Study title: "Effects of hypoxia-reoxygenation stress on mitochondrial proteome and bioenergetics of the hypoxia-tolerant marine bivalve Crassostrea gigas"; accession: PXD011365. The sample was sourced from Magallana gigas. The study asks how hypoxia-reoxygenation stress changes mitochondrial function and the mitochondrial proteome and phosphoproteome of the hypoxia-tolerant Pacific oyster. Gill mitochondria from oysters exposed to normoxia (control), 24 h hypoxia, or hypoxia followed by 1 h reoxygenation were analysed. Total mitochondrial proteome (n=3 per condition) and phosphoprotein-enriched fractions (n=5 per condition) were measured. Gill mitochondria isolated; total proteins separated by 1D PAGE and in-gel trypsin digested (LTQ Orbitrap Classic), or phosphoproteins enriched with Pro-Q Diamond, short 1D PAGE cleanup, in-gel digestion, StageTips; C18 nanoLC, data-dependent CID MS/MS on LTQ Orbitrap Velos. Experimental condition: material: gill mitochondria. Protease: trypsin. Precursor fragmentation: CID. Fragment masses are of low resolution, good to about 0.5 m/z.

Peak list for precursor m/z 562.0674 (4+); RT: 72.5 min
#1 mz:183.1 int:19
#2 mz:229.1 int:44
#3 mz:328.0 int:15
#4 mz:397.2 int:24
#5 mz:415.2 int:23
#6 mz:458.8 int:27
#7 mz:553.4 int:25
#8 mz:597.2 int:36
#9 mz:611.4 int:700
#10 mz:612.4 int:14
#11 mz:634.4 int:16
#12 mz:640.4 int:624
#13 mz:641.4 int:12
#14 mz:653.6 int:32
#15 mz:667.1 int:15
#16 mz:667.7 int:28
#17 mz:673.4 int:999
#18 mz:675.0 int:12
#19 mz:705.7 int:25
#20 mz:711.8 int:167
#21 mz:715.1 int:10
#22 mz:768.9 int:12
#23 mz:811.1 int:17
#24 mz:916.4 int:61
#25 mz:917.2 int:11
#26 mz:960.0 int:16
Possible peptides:
#1 LDVSPISDIIGIKDKETFVR | 90%
Molecular formula: C101H169N25O32 | Protein: Electron transfer flavoprotein subunit alpha (A0A8W8HS69) | Protein's organism: Magallana gigas | Observed mass: 2244.240 Da
Fragment matches:
  673.4 y18+++
  611.4 y16+++
  640.4 y17+++
  711.8 y19+++
  916.4 y16++
  229.1 b2
  653.6 y11++
  397.2 b4-H2O
  415.2 b4